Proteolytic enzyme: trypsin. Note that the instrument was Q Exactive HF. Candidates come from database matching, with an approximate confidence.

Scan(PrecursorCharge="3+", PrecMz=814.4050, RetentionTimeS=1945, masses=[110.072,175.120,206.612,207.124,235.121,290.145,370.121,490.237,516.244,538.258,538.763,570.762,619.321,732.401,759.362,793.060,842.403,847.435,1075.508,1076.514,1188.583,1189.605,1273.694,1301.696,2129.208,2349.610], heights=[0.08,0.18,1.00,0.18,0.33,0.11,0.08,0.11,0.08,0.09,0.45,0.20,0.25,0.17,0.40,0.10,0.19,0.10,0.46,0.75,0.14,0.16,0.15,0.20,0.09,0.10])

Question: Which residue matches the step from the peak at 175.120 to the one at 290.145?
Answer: Gap: 115.025 | Match: aspartate (D) | Residue mass: 115.027

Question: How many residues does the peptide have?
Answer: 21 residues in total.

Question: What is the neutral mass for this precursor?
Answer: 2440.193 Da, where the mass equals 3 times (m/z − 1.00728).

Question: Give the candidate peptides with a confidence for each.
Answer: RAEYVIDNNLLPHM[Oxidation]GVSPEDR
Est. probability: 0.99
Other possibilities: none close

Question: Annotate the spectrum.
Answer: immonium H 110.072, y1 175.120, PH-CO internal 207.124, PH internal 235.121, y2 290.145, y4 516.244, b9^2+ 538.258, y10^2+ 570.762, b5 619.321, b6 732.401, y7 759.362, y8-CH4SO 842.403, b7 847.435, b9 1075.508, b19^2+ 1076.514, b10 1188.583, a11 1273.694, b11 1301.696

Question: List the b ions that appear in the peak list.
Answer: b5, b6, b7, b9, b10, b11 and b19.